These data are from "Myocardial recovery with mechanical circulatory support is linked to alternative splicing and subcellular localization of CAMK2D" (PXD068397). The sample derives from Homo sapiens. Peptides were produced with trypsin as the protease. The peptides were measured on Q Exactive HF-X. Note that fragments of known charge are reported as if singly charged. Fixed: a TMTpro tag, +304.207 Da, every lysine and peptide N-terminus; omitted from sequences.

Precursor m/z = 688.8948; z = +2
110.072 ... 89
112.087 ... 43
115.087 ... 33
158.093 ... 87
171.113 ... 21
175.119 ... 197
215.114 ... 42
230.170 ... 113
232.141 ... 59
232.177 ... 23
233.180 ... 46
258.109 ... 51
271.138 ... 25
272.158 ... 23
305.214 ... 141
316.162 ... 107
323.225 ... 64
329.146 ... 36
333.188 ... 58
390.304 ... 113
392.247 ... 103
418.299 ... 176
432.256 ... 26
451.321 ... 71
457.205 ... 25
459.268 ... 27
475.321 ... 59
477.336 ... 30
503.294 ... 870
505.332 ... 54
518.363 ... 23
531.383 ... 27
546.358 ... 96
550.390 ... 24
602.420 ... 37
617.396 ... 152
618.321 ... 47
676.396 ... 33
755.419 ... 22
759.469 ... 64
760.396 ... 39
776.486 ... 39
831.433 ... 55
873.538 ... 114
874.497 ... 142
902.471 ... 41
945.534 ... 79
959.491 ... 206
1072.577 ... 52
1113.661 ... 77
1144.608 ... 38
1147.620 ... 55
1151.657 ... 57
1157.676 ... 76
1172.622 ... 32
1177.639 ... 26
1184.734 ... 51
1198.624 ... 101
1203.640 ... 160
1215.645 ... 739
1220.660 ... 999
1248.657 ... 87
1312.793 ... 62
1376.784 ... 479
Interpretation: LGAAAADAVTGR (confidence 99%)
Chemical formula: C52[13C]7H102N16[15N]2O19 | Calculated monoisotopic mass: 1375.7744 Da | Explained intensity: 49% | Cleavages seen: 10 of 11 | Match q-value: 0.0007 | Species: Homo sapiens | Precursor neutral mass: 1375.775 Da
Fragment matches: imm R-17 (112.087), y(1)-17 (158.093), y(1) (175.119), y(2)-17 (215.114), y(2) (232.141), internal AAD (258.109), internal GAAA (271.138), tag ion (305.214), y(3)-17 (316.162), internal AAAD (329.146), y(3) (333.188), a(1) (390.304), b(1) (418.299), y(4) (432.256), b(2) (475.321), y(5) (503.294), a(3) (518.363), b(3) (546.358), b(4) (617.396), y(6) (618.321), b(6) (759.469), y(8) (760.396), y(9) (831.433), b(7) (874.497), y(10) (902.471), b(8) (945.534), y(11) (959.491), parent (1376.784)